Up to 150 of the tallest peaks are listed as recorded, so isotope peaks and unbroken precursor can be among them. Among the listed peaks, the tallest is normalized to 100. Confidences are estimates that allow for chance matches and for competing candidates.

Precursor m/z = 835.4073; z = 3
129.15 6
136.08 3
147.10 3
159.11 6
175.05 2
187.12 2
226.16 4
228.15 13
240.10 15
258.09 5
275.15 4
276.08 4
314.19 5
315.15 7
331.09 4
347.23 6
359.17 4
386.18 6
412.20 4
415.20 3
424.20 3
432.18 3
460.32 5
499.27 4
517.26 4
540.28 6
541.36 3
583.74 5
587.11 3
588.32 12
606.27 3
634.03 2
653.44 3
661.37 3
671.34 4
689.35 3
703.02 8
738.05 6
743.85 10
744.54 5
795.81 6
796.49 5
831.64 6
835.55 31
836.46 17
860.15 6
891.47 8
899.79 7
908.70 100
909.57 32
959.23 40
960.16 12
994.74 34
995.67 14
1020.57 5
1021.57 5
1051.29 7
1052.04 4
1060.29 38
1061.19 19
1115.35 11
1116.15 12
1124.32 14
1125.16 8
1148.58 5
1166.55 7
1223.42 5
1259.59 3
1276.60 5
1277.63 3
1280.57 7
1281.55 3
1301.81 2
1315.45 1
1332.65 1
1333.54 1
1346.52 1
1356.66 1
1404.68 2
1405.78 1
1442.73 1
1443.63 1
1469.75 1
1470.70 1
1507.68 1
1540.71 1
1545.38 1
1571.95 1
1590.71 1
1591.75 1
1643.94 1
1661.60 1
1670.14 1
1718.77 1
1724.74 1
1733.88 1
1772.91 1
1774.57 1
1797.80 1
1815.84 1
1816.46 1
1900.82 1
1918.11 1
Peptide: ASVQMATPGAWKQQESSEQLAEK (confidence 99%)
Molecular formula: C106H170N30O38S
Intensity explained: 55%
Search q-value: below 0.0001
Neutral mass: 2503.200 Da
Residues the ladder does not order: A1-V3, A6-T7, E18-Q19
Interpreted peaks: 908.70 y16^2+, 959.23 y17^2+ or b18^2+, 1060.29 y19^2+, 994.74 y18^2+, 240.10 b3-18, 1124.32 y20^2+, 588.32 y5 or b6, 1115.35 b21^2+ or y20-18^2+, 743.85 y20-18^3+, 703.02 y12^2+, 891.47 y8, 386.18 b4, 347.23 y3, 129.15 y1-18, 831.64 y14^2+, 860.15 y15^2+, 795.81 y13^2+, 460.32 y4, 1148.58 y10, 1276.60 y11, 1020.57 y9, 276.08 y2, 517.26 b5, 359.17 y6^2+, 499.27 b5-18, 671.34 b7-18, 689.35 b7, 147.10 y1, 1277.63 y11 iso1, 661.37 a7, 1259.59 y11-17, 1404.68 y12, 1356.66 b13, 1405.78 y12 iso1

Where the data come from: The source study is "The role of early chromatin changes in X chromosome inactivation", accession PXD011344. Sample origin: Mus musculus. Experimental condition: strain: TX1072 female embryonic stem cell line or derived clone; material: embryonic stem cell nuclear extract; extract: anti-FLAG immunoprecipitation, on-bead digest. Cleavage enzyme: trypsin. How were the spectra acquired? On Orbitrap Fusion, using HCD. Fragment m/z values are accurate only to about 0.5.